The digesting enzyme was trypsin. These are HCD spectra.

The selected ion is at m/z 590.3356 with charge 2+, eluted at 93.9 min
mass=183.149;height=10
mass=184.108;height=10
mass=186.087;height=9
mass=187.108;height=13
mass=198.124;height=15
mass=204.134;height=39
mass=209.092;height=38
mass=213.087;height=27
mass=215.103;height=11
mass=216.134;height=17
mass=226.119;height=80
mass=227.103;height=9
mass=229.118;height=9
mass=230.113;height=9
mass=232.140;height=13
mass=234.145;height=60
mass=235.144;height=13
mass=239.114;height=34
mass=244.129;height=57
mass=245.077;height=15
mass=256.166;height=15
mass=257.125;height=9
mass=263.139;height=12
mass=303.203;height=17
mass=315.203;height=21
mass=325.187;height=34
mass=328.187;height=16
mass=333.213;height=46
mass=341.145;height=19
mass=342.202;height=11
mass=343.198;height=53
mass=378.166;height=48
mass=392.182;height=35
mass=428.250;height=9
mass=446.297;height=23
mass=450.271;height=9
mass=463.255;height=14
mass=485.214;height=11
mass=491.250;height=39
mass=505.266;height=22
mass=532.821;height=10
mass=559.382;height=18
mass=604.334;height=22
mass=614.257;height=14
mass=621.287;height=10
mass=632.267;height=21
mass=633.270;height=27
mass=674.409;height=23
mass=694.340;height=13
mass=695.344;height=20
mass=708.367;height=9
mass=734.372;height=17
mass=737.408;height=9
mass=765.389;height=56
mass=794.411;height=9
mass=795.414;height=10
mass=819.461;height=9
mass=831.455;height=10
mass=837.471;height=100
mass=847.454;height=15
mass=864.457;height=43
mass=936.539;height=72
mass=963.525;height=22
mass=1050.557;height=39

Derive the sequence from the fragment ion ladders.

The precursor ion at m/z 590.3356 carries charge 2+, so its neutral mass is 1178.657 Da.

y series (read from the C-terminus; start 19.018, water plus a proton):
y2 234.145: +215.127 = a gap that fits K + S (order open)
y3 333.213: +99.068 = V
y4 446.297: +113.084 = L/I
y5 559.382: +113.085 = L/I
y6 674.409: +115.027 = D
y7 837.471: +163.062 = Y
y8 936.539: +99.068 = V
From the final y ion to the whole peptide (MH+): 243.12 = a gap that fits D + K, or R + S (order open)

b ions: N-terminus first, starting mass one proton (1.007):
b2 244.129: +243.122 = a gap that fits D + K, or R + S (order open)
b3 343.198: +99.069 = V
b5 621.287: +278.089 = a gap that fits D + Y, or F + M, or M + M(+15.99) (order open)
b6 734.372: +113.085 = L/I
b7 847.454: +113.082 = L/I
From the final b ion to the full peptide (MH+, water subtracted): 314.20 = residues not identified by this step

Result: [gap 243.122]VYDLLV[gap 215.127], incomplete where a mass is shown. Any L could be I.

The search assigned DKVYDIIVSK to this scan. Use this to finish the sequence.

DK accounts for the 243.122 gap (calc. 243.122).
SK accounts for the 215.127 gap (calc. 215.127).
Peptide mass: 1178.655 Da (calculated).

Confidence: 99%
Explained peaks: {"187.108": "internal VS", "216.134": "a(2)", "226.119": "b(2)-H2O", "227.103": "b(2)-NH3", "229.118": "internal DI", "234.145": "y(2)", "235.144": "internal VY-CO", "244.129": "b(2)", "263.139": "internal VY", "315.203": "a(3)", "325.187": "b(3)-H2O", "333.213": "y(3)", "342.202": "internal DII", "343.198": "b(3)", "378.166": "internal VYD", "392.182": "internal YDI", "446.297": "y(4)", "491.250": "internal VYDI", "505.266": "internal YDII", "532.821": "y(9)++", "559.382": "y(5)", "621.287": "b(5)", "674.409": "y(6)", "734.372": "b(6)", "819.461": "y(7)-H2O", "837.471": "y(7)", "847.454": "b(7)", "936.539": "y(8)"}